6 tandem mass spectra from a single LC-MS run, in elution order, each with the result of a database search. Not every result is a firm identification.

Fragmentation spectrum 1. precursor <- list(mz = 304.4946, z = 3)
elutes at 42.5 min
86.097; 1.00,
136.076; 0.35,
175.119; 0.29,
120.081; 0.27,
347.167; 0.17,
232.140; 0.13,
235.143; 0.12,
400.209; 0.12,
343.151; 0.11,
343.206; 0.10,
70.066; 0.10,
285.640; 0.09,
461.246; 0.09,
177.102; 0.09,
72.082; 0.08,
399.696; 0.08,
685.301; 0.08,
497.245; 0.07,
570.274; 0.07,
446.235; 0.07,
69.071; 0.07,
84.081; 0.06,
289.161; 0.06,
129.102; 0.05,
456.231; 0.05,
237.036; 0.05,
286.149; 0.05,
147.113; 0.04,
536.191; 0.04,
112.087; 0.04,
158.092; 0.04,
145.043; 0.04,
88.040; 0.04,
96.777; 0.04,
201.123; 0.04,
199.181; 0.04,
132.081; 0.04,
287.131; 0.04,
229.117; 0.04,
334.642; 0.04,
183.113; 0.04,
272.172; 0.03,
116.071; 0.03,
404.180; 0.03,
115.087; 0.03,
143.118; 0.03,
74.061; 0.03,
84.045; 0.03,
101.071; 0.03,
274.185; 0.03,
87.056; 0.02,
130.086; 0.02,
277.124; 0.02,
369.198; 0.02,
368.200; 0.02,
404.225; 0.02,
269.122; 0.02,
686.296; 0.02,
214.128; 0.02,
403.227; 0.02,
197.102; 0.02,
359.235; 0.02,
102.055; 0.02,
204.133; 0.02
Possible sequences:
1. ILDNSH(cam)R (confidence 75%)
Fragment ions:
86.097; 1.00 imm L/I,
136.076; 0.35 none,
175.119; 0.29 y1+,
120.081; 0.27 none,
347.167; 0.17 none,
232.140; 0.13 none,
235.143; 0.12 none,
400.209; 0.12 none,
343.151; 0.11 y5++,
343.206; 0.10 none,
70.066; 0.10 none,
285.640; 0.09 y4++,
461.246; 0.09 none,
177.102; 0.09 none,
72.082; 0.08 none,
399.696; 0.08 y6++,
685.301; 0.08 y5+,
497.245; 0.07 none,
570.274; 0.07 y4+,
446.235; 0.07 none,
69.071; 0.07 none,
84.081; 0.06 none,
289.161; 0.06 none,
129.102; 0.05 none,
456.231; 0.05 y3+,
237.036; 0.05 none,
286.149; 0.05 none,
147.113; 0.04 none,
536.191; 0.04 none,
112.087; 0.04 imm R-NH3,
158.092; 0.04 y1-NH3+,
145.043; 0.04 none,
88.040; 0.04 imm D,
96.777; 0.04 none,
201.123; 0.04 none,
199.181; 0.04 a2+,
132.081; 0.04 none,
287.131; 0.04 none,
229.117; 0.04 none,
334.642; 0.04 y5-NH3++,
183.113; 0.04 none,
272.172; 0.03 none,
116.071; 0.03 none,
404.180; 0.03 none,
115.087; 0.03 none,
143.118; 0.03 none,
74.061; 0.03 none,
84.045; 0.03 none,
101.071; 0.03 none,
274.185; 0.03 none,
87.056; 0.02 imm N,
130.086; 0.02 none,
277.124; 0.02 y4-NH3++,
369.198; 0.02 y2+,
368.200; 0.02 none,
404.225; 0.02 none,
269.122; 0.02 none,
686.296; 0.02 none,
214.128; 0.02 none,
403.227; 0.02 none,
197.102; 0.02 none,
359.235; 0.02 none,
102.055; 0.02 none,
204.133; 0.02 none

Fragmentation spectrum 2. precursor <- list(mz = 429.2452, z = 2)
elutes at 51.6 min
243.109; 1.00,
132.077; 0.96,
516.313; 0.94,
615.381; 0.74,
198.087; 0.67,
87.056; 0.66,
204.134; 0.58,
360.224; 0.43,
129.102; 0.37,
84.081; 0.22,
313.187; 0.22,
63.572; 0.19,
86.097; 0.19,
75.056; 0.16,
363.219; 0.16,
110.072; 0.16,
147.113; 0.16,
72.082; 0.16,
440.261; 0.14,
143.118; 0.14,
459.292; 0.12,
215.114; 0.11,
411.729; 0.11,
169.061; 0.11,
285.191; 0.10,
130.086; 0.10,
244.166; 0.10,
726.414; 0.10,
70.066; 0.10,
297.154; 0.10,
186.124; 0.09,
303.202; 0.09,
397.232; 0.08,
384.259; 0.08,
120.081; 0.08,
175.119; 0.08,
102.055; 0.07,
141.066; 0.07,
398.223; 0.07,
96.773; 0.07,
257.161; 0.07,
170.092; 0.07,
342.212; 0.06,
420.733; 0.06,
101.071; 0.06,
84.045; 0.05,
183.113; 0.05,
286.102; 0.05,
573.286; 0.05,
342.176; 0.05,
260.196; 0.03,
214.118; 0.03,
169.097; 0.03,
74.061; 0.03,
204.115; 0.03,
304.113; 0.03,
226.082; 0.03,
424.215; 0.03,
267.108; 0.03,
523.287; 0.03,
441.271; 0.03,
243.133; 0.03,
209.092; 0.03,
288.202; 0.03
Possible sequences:
1. (cam)-GQVGVGVGK (confidence 75%)
Fragment ions:
243.109; 1.00 b2+,
132.077; 0.96 none,
516.313; 0.94 y6+,
615.381; 0.74 y7+,
198.087; 0.67 none,
87.056; 0.66 a1+,
204.134; 0.58 y2+,
360.224; 0.43 y4+,
129.102; 0.37 y1-H2O+,
84.081; 0.22 imm K-NH3,
313.187; 0.22 internal VGVG,
63.572; 0.19 none,
86.097; 0.19 none,
75.056; 0.16 none,
363.219; 0.16 none,
110.072; 0.16 none,
147.113; 0.16 y1+,
72.082; 0.16 imm V,
440.261; 0.14 none,
143.118; 0.14 none,
459.292; 0.12 y5+,
215.114; 0.11 a2+,
411.729; 0.11 none,
169.061; 0.11 none,
285.191; 0.10 y3-H2O+,
130.086; 0.10 y1-NH3+,
244.166; 0.10 none,
726.414; 0.10 y8-NH3+,
70.066; 0.10 none,
297.154; 0.10 none,
186.124; 0.09 y2-H2O+,
303.202; 0.09 y3+,
397.232; 0.08 none,
384.259; 0.08 none,
120.081; 0.08 none,
175.119; 0.08 none,
102.055; 0.07 none,
141.066; 0.07 none,
398.223; 0.07 none,
96.773; 0.07 none,
257.161; 0.07 none,
170.092; 0.07 none,
342.212; 0.06 y4-H2O+,
420.733; 0.06 p-NH3++,
101.071; 0.06 imm Q,
84.045; 0.05 imm Q-NH3,
183.113; 0.05 none,
286.102; 0.05 none,
573.286; 0.05 none,
342.176; 0.05 b3+,
260.196; 0.03 none,
214.118; 0.03 internal GVG,
169.097; 0.03 none,
74.061; 0.03 none,
204.115; 0.03 none,
304.113; 0.03 none,
226.082; 0.03 b2-NH3+,
424.215; 0.03 none,
267.108; 0.03 none,
523.287; 0.03 none,
441.271; 0.03 none,
243.133; 0.03 none,
209.092; 0.03 none,
288.202; 0.03 none

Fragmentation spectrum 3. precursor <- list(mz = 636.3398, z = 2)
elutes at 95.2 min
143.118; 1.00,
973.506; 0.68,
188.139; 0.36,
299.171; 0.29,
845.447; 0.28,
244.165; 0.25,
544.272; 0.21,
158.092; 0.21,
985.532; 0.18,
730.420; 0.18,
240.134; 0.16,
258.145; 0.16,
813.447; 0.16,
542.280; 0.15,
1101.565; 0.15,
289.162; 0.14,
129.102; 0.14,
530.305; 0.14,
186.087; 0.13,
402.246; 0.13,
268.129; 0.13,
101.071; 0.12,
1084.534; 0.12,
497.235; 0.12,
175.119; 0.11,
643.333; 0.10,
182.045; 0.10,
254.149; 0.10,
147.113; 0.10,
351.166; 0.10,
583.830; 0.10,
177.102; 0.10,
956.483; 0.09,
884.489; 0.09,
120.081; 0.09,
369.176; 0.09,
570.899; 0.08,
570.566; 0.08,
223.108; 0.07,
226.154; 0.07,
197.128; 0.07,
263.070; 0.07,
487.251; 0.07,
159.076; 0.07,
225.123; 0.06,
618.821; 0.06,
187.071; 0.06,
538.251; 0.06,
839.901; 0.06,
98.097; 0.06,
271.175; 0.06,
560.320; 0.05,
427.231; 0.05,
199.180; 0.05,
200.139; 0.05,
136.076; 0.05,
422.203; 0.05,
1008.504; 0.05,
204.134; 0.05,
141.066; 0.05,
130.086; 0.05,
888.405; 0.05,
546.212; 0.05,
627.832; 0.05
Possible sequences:
1. (cam)-LQQDSIQLGGR (confidence 85%)
Backbone bonds with an ion: 8 of 10
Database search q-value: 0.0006
Fragment ions:
143.118; 1.00 a1+,
973.506; 0.68 y9+,
188.139; 0.36 none,
299.171; 0.29 b2+,
845.447; 0.28 y8+,
244.165; 0.25 none,
544.272; 0.21 none,
158.092; 0.21 y1-NH3+,
985.532; 0.18 none,
730.420; 0.18 y7+,
240.134; 0.16 none,
258.145; 0.16 none,
813.447; 0.16 none,
542.280; 0.15 y10-H2O++,
1101.565; 0.15 y10+,
289.162; 0.14 y3+,
129.102; 0.14 none,
530.305; 0.14 y5+,
186.087; 0.13 none,
402.246; 0.13 y4+,
268.129; 0.13 none,
101.071; 0.12 imm Q,
1084.534; 0.12 y10-NH3+,
497.235; 0.12 none,
175.119; 0.11 y1+,
643.333; 0.10 none,
182.045; 0.10 none,
254.149; 0.10 none,
147.113; 0.10 none,
351.166; 0.10 none,
583.830; 0.10 none,
177.102; 0.10 none,
956.483; 0.09 y9-NH3+,
884.489; 0.09 none,
120.081; 0.09 none,
369.176; 0.09 none,
570.899; 0.08 none,
570.566; 0.08 none,
223.108; 0.07 none,
226.154; 0.07 none,
197.128; 0.07 none,
263.070; 0.07 none,
487.251; 0.07 none,
159.076; 0.07 none,
225.123; 0.06 none,
618.821; 0.06 none,
187.071; 0.06 none,
538.251; 0.06 none,
839.901; 0.06 none,
98.097; 0.06 none,
271.175; 0.06 a2+,
560.320; 0.05 none,
427.231; 0.05 b3+,
199.180; 0.05 none,
200.139; 0.05 none,
136.076; 0.05 none,
422.203; 0.05 none,
1008.504; 0.05 none,
204.134; 0.05 none,
141.066; 0.05 none,
130.086; 0.05 none,
888.405; 0.05 none,
546.212; 0.05 none,
627.832; 0.05 none

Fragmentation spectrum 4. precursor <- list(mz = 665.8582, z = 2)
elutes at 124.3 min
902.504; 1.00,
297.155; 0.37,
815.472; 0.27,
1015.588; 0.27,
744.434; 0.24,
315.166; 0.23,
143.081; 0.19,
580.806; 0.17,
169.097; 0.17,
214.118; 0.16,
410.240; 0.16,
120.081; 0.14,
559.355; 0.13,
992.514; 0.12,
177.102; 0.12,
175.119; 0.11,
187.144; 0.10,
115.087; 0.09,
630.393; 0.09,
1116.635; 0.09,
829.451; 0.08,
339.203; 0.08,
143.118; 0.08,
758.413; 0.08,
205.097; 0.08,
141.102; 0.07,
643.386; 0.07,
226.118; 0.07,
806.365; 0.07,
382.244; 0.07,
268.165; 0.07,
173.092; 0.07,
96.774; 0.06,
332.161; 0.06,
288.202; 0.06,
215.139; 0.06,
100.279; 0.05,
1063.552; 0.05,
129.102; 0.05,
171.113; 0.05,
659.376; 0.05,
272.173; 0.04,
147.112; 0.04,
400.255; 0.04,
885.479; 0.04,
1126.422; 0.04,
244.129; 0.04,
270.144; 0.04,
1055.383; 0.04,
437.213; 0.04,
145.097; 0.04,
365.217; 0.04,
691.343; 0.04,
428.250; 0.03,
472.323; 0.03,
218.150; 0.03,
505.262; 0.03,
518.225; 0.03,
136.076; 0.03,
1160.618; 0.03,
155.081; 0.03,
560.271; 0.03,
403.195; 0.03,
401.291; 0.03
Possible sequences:
1. VAPAYADGLAGVAR (confidence 99%)
Backbone bonds with an ion: 7 of 13
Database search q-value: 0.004
Fragment ions:
902.504; 1.00 none,
297.155; 0.37 none,
815.472; 0.27 none,
1015.588; 0.27 none,
744.434; 0.24 none,
315.166; 0.23 none,
143.081; 0.19 none,
580.806; 0.17 y12++,
169.097; 0.17 none,
214.118; 0.16 none,
410.240; 0.16 none,
120.081; 0.14 none,
559.355; 0.13 none,
992.514; 0.12 y10+,
177.102; 0.12 none,
175.119; 0.11 y1+,
187.144; 0.10 none,
115.087; 0.09 none,
630.393; 0.09 none,
1116.635; 0.09 none,
829.451; 0.08 y9+,
339.203; 0.08 b4+,
143.118; 0.08 a2+,
758.413; 0.08 y8+,
205.097; 0.08 none,
141.102; 0.07 none,
643.386; 0.07 y7+,
226.118; 0.07 none,
806.365; 0.07 none,
382.244; 0.07 none,
268.165; 0.07 b3+,
173.092; 0.07 none,
96.774; 0.06 none,
332.161; 0.06 none,
288.202; 0.06 none,
215.139; 0.06 none,
100.279; 0.05 none,
1063.552; 0.05 y11+,
129.102; 0.05 none,
171.113; 0.05 b2+,
659.376; 0.05 none,
272.173; 0.04 none,
147.112; 0.04 none,
400.255; 0.04 none,
885.479; 0.04 none,
1126.422; 0.04 none,
244.129; 0.04 none,
270.144; 0.04 none,
1055.383; 0.04 none,
437.213; 0.04 none,
145.097; 0.04 none,
365.217; 0.04 none,
691.343; 0.04 none,
428.250; 0.03 none,
472.323; 0.03 none,
218.150; 0.03 none,
505.262; 0.03 none,
518.225; 0.03 none,
136.076; 0.03 imm Y,
1160.618; 0.03 none,
155.081; 0.03 none,
560.271; 0.03 none,
403.195; 0.03 none,
401.291; 0.03 none

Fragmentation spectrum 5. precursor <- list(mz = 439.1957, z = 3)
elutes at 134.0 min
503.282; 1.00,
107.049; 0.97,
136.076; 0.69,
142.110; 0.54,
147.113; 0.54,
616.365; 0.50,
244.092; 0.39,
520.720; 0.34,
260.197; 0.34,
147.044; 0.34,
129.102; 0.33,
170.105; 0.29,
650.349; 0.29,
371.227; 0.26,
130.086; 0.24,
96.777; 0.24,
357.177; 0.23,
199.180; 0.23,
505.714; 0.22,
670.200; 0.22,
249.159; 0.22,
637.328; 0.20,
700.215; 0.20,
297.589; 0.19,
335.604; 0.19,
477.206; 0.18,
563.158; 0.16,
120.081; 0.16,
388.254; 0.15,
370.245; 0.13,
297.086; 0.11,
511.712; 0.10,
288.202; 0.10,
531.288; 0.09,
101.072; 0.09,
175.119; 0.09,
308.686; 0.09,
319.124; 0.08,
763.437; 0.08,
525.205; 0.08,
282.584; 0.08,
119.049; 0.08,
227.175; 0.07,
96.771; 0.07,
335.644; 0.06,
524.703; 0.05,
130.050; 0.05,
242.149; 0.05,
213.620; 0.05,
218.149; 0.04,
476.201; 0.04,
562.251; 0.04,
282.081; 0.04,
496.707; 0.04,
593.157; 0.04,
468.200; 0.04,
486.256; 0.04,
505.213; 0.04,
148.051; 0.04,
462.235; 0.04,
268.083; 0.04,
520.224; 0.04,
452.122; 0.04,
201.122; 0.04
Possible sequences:
1. YLSPGELDQIK and an iron(III) ion in place of three protons (+52.911 Da), position not fixed by the fragments (confidence 90%)
Fragment ions:
503.282; 1.00 y4+,
107.049; 0.97 none,
136.076; 0.69 imm Y,
142.110; 0.54 none,
147.113; 0.54 y1+,
616.365; 0.50 y5+,
244.092; 0.39 none,
520.720; 0.34 none,
260.197; 0.34 y2+,
147.044; 0.34 none,
129.102; 0.33 y1-H2O+,
170.105; 0.29 none,
650.349; 0.29 none,
371.227; 0.26 y3-NH3+,
130.086; 0.24 y1-NH3+,
96.777; 0.24 none,
357.177; 0.23 internal LDQ,
199.180; 0.23 none,
505.714; 0.22 none,
670.200; 0.22 none,
249.159; 0.22 a2+,
637.328; 0.20 none,
700.215; 0.20 b6+,
297.589; 0.19 none,
335.604; 0.19 none,
477.206; 0.18 none,
563.158; 0.16 none,
120.081; 0.16 none,
388.254; 0.15 y3+,
370.245; 0.13 y3-H2O+,
297.086; 0.11 none,
511.712; 0.10 none,
288.202; 0.10 none,
531.288; 0.09 none,
101.072; 0.09 imm Q,
175.119; 0.09 none,
308.686; 0.09 y5++,
319.124; 0.08 none,
763.437; 0.08 none,
525.205; 0.08 none,
282.584; 0.08 none,
119.049; 0.08 none,
227.175; 0.07 none,
96.771; 0.07 none,
335.644; 0.06 none,
524.703; 0.05 none,
130.050; 0.05 none,
242.149; 0.05 none,
213.620; 0.05 none,
218.149; 0.04 none,
476.201; 0.04 none,
562.251; 0.04 none,
282.081; 0.04 none,
496.707; 0.04 none,
593.157; 0.04 none,
468.200; 0.04 none,
486.256; 0.04 y4-NH3+,
505.213; 0.04 none,
148.051; 0.04 none,
462.235; 0.04 none,
268.083; 0.04 none,
520.224; 0.04 none,
452.122; 0.04 none,
201.122; 0.04 none

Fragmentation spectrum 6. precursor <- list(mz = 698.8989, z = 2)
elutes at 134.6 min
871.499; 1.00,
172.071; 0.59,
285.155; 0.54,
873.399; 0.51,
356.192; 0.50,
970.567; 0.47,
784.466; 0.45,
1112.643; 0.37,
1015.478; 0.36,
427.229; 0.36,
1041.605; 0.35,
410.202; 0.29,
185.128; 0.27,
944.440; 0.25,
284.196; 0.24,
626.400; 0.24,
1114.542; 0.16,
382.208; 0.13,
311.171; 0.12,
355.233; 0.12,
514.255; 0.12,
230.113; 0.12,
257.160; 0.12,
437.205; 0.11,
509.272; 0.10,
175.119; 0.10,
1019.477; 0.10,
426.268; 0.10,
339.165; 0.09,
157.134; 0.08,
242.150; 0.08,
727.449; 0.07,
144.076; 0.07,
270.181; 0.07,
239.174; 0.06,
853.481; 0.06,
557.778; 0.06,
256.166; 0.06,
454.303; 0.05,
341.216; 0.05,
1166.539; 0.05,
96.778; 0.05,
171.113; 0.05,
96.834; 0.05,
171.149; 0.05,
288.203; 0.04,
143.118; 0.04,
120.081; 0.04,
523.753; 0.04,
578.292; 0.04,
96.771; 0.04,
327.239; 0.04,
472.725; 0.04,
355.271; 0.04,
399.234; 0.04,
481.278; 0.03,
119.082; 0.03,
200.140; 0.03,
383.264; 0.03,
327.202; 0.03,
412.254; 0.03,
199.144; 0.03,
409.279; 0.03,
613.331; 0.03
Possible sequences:
1. (cam)-GGIAAVSGTPVAALR (confidence 65%)
Fragment ions:
871.499; 1.00 y9+,
172.071; 0.59 b2+,
285.155; 0.54 b3+,
873.399; 0.51 none,
356.192; 0.50 b4+,
970.567; 0.47 y10+,
784.466; 0.45 y8+,
1112.643; 0.37 y12+,
1015.478; 0.36 none,
427.229; 0.36 b5+,
1041.605; 0.35 y11+,
410.202; 0.29 none,
185.128; 0.27 internal IA,
944.440; 0.25 none,
284.196; 0.24 none,
626.400; 0.24 y6+,
1114.542; 0.16 none,
382.208; 0.13 none,
311.171; 0.12 none,
355.233; 0.12 internal IAAV,
514.255; 0.12 none,
230.113; 0.12 none,
257.160; 0.12 a3+,
437.205; 0.11 none,
509.272; 0.10 none,
175.119; 0.10 y1+,
1019.477; 0.10 none,
426.268; 0.10 none,
339.165; 0.09 none,
157.134; 0.08 internal IA-CO,
242.150; 0.08 internal GIA,
727.449; 0.07 y7+,
144.076; 0.07 a2+,
270.181; 0.07 none,
239.174; 0.06 none,
853.481; 0.06 y9-H2O+,
557.778; 0.06 none,
256.166; 0.06 internal IAA,
454.303; 0.05 none,
341.216; 0.05 none,
1166.539; 0.05 none,
96.778; 0.05 none,
171.113; 0.05 internal GI,
96.834; 0.05 none,
171.149; 0.05 none,
288.203; 0.04 y2+,
143.118; 0.04 internal GI-CO,
120.081; 0.04 none,
523.753; 0.04 none,
578.292; 0.04 none,
96.771; 0.04 none,
327.239; 0.04 none,
472.725; 0.04 none,
355.271; 0.04 none,
399.234; 0.04 a5+,
481.278; 0.03 none,
119.082; 0.03 none,
200.140; 0.03 none,
383.264; 0.03 none,
327.202; 0.03 none,
412.254; 0.03 none,
199.144; 0.03 none,
409.279; 0.03 none,
613.331; 0.03 b7+

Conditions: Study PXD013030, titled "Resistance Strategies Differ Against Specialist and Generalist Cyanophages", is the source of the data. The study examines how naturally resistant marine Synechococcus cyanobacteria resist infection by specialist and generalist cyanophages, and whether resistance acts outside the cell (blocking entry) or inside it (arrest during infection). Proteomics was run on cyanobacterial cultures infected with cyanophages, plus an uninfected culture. Conditions of this sample: organism: Synechococcus; treatment: cyanophage infection. Digestion protease: trypsin. Instrument: Q Exactive; fragmentation: HCD.